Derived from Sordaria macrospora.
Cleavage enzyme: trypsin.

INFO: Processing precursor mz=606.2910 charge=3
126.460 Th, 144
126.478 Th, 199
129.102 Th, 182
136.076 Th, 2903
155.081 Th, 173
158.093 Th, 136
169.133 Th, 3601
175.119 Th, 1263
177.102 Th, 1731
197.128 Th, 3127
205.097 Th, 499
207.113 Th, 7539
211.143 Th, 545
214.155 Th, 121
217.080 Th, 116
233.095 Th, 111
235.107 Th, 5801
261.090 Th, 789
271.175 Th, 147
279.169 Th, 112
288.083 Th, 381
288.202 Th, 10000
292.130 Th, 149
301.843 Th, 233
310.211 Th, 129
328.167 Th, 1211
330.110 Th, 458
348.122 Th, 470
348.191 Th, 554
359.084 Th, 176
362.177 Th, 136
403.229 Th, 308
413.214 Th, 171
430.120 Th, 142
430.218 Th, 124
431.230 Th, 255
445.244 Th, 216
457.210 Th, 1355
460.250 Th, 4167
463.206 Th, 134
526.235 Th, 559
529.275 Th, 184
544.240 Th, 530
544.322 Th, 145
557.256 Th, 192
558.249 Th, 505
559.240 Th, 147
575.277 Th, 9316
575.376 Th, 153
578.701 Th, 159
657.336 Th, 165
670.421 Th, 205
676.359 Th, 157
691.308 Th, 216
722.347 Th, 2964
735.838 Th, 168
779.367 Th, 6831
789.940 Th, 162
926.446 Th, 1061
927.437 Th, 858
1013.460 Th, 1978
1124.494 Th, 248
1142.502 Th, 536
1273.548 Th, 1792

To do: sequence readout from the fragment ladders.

Precursor m/z = 606.2910, charge = 3+, neutral mass = 1815.851 Da.

y series, read from the C-terminus, beginning at water plus a proton (19.018):
y1 175.119: +156.101 = R
y2 288.202: +113.083 = L/I
y3 403.229: +115.027 = D
y4 460.250: +57.021 = G
y5 575.277: +115.027 = tentatively D
y6 722.347: +147.070 = F
y7 779.367: +57.020 = G
y9 1013.460: +234.093 = a gap consistent with A + Y, or F + S, or H + P
y10 1142.502: +129.042 = E
y11 1273.548: +131.046 = M
Last y ion to whole peptide (MH+): 543.31 = residues left unassigned

b ladder, starting at 1.007 for a proton, read from the N-terminus:
b2 235.107: +234.100 = a gap consistent with A + Y, or F + S, or H + P
b3 348.191: +113.084 = L/I
b4 445.244: +97.053 = P

The complement of y 1273.548 lies 99.07 from b 445.244: V

Reading, N- to C-terminus: <234.100>LPVME<234.093>GF<115.027>GDLR (unresolved stretches are given as masses). Read L as L or I.

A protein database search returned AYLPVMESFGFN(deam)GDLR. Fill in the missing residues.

Gap 234.100 -> AY (234.100)
Gap 234.093 -> SF (234.100)
Gap 115.027 -> N(deam) (115.027)
The peptide's calculated mass is 1815.850 Da.

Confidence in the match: very high, 99%
Fragment matches: {"immonium Y": 136.076, "y1-17": 158.093, "internal-PV-28": 169.133, "y1": 175.119, "internal-FG-28": 177.102, "internal-PV": 197.128, "internal-FG": 205.097, "a2": 207.113, "internal-LP": 211.143, "internal-ES": 217.080, "internal-ME-28": 233.095, "b2": 235.107, "internal-ME": 261.090, "y2-17": 271.175, "internal-N(deam)GD": 288.083, "y2": 288.202, "internal-SFG": 292.130, "internal-LPV": 310.211, "internal-PVM": 328.167, "internal-MES-18": 330.110, "internal-MES": 348.122, "b3": 348.191, "y3": 403.229, "b4": 445.244, "internal-PVME": 457.210, "y4": 460.250, "internal-PVMES": 544.240, "y5-17": 558.249, "y5": 575.277, "b6-18": 657.336, "internal-PVMESF": 691.308, "y6": 722.347, "y7": 779.367, "y9": 1013.460, "y10-18": 1124.494, "y10": 1142.502, "y11": 1273.548}